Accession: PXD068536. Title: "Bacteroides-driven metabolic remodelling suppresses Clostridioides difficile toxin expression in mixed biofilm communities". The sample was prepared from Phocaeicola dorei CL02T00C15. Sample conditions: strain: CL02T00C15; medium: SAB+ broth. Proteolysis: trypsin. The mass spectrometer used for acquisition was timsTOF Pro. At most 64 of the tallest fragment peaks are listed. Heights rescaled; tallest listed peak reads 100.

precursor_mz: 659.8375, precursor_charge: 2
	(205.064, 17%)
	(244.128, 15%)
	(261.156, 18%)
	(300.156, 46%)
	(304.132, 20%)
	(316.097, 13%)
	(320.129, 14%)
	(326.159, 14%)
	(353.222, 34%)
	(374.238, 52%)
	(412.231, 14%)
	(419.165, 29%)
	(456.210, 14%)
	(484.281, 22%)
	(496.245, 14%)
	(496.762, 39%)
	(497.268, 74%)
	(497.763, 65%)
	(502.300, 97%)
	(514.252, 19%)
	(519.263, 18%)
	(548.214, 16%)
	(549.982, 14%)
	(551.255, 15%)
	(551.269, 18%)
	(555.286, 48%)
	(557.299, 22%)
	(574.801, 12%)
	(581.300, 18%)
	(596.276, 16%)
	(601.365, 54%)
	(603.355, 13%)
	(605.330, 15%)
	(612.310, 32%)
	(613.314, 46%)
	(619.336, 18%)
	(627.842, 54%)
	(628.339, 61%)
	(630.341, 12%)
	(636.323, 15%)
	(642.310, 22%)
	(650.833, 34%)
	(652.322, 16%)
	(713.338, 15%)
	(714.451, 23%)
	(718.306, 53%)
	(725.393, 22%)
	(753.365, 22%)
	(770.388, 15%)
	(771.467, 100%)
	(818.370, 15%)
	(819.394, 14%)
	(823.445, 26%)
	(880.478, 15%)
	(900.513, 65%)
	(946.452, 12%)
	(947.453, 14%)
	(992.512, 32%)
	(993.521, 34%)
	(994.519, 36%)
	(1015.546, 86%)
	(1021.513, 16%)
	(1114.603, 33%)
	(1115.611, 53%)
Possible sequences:
1. GM(+15.99)VDEGLVQINK (0.99)
Mods: oxidation on M2 | Molecular formula: C55H95N15O20S | Calculated monoisotopic mass: 1317.6599 Da | Share of listed intensity explained: 46% | Bonds covered: 9 of 11 | Measured neutral mass: 1317.660 Da | Residues the ladder does not order: G1-M2, N11-K12
Annotated peaks:
ion	m/z
y2	261.16
y3	374.24
y4	502.30
y5	601.37
y6	714.45
y7	771.47
y8	900.51
y9	1015.55
y10	1114.60
b2	205.06
b3	304.13
b4	419.17
b7	718.31
y2-NH3	244.13
b10-CH4SO	994.52
parent-CH4SO 2+	627.84
parent-H2O 2+	650.83
EGL internal	300.16
parent-CH4SO 2+ 13C	628.34